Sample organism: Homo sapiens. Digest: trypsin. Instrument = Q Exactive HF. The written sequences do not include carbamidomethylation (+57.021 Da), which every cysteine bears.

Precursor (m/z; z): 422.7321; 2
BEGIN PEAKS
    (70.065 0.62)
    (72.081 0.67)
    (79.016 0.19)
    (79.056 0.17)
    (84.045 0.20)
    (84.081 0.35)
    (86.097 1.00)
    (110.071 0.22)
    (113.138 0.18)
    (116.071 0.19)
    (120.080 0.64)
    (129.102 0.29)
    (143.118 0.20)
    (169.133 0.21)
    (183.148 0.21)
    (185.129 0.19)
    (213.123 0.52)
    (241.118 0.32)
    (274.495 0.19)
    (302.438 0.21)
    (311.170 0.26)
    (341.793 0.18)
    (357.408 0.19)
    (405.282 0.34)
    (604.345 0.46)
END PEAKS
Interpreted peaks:
m/z 70.065: imm(P)
m/z 84.045: imm(E-H2O)
m/z 84.081: imm(K-NH3)
m/z 86.097: imm(L/I)
m/z 116.071: y1
m/z 241.118: b2-NH3
m/z 311.170: b3-H2O
Peptide: KEATWLP (0.60)
Measured neutral mass: 843.450 Da